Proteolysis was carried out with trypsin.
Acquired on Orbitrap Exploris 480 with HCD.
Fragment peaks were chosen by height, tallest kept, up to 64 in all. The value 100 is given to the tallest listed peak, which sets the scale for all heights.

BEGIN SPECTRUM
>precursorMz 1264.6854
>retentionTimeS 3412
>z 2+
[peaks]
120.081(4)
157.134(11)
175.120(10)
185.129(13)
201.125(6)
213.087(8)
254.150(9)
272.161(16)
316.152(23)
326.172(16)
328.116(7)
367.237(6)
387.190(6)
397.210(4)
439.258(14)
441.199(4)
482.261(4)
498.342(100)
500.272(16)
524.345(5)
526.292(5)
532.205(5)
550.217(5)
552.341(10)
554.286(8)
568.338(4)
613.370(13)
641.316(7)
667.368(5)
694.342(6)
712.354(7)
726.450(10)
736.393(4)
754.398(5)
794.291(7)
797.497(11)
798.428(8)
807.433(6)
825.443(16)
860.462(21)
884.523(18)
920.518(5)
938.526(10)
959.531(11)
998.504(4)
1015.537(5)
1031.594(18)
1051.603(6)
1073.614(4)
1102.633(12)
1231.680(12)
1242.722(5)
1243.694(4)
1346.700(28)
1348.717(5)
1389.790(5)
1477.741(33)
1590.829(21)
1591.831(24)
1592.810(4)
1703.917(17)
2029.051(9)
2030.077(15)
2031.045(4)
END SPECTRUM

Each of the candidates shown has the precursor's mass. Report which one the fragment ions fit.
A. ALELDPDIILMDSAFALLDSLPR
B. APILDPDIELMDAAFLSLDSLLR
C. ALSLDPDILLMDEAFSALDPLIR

Candidate C: ALSLDPDILLMDEAFSALDPLIR.

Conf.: 90%
Matched peaks: y1+ = 175.120; y4+ = 498.342; y5+ = 613.370; y6+ = 726.450; y7+ = 797.497; y8+ = 884.523; y9+ = 1031.594; y10+ = 1102.633; y11+ = 1231.680; y12+ = 1346.700; y13+ = 1477.741; y14+ = 1590.829; y15+ = 1703.917; b2+ = 185.129; b3+ = 272.161; b5+ = 500.272; b7+ = 712.354; b8+ = 825.443; b9+ = 938.526; b10+ = 1051.603; b3-H2O+ = 254.150; b4-H2O+ = 367.237; b5-H2O+ = 482.261; b7-H2O+ = 694.342; b8-H2O+ = 807.433; b9-H2O+ = 920.518; a2+ = 157.134; LS internal = 201.125; DP internal = 213.087; SLD internal = 316.152; LDP internal = 326.172; DPD internal = 328.116; SALD internal = 387.190; ALDP internal = 397.210; PDIL internal = 439.258; LDPD internal = 441.199; PDILL internal = 552.341; Imm-F = 120.081; y14+ iso1 = 1591.831